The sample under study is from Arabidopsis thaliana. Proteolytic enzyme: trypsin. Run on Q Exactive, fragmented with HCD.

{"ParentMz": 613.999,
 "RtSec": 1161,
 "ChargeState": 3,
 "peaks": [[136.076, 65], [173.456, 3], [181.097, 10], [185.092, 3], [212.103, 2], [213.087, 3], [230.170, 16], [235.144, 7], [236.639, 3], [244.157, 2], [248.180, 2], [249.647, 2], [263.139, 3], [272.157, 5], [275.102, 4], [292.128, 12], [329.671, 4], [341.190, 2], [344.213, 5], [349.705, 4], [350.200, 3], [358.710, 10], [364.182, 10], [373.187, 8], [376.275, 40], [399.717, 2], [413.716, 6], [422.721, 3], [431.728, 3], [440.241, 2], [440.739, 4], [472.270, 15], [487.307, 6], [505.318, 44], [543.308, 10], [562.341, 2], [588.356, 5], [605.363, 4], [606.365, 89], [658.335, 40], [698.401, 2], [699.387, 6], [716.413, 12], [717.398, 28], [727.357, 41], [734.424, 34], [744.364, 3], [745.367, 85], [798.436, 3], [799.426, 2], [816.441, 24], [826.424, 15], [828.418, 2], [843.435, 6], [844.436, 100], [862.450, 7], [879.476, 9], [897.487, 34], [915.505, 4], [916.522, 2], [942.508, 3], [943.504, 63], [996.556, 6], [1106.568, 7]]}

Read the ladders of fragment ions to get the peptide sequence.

Neutral mass 1838.975 Da (precursor m/z 613.999, 3+).

Take water plus a proton (19.018) as the start and read the y series from the C-terminus:
y1 376.275: +357.257 = K(+229.16)
y2 505.318: +129.043 = E
y3 606.365: +101.047 = T
y4 734.424: +128.059 = Q
y5 897.487: +163.063 = Y
y6 996.556: +99.069 = V
Taking the last y ion from MH+ leaves 843.43 = residues not identified by this step

For the b series, read from the N-terminus and start from a proton (1.007):
b1 344.213: +343.206 = N with the terminal +229.16
b2 472.270: +128.057 = Q
b3 543.308: +71.038 = A
b4 658.335: +115.027 = D
b5 745.367: +87.032 = S
b6 844.436: +99.069 = V
b7 943.504: +99.068 = V
b8 1106.568: +163.064 = Y

The matched peptide reads (tmt)-NQADSVVYQTEK(tmt) and has a calculated mass of 1838.978 Da.

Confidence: 99%
Fragment annotation: y1 376.275, y2 505.318, y3 606.365, y4 734.424, y5 897.487, y6 996.556, b1 344.213, b2 472.270, b3 543.308, b4 658.335, b5 745.367, b6 844.436, b7 943.504, b8 1106.568, y2-18 487.307, y2-18^2 244.157, y3-18 588.356, y4-18 716.413, y4-17 717.398, y4-18^2 358.710, y5-18 879.476, y5-18^2 440.241, y5-17^2 440.739, b5-18 727.357, b6-18 826.424, a6 816.441, a7 915.505, internal VY-28 235.144, internal VY 263.139, internal YQ 292.128, imm Y 136.076, cleaved tag 230.170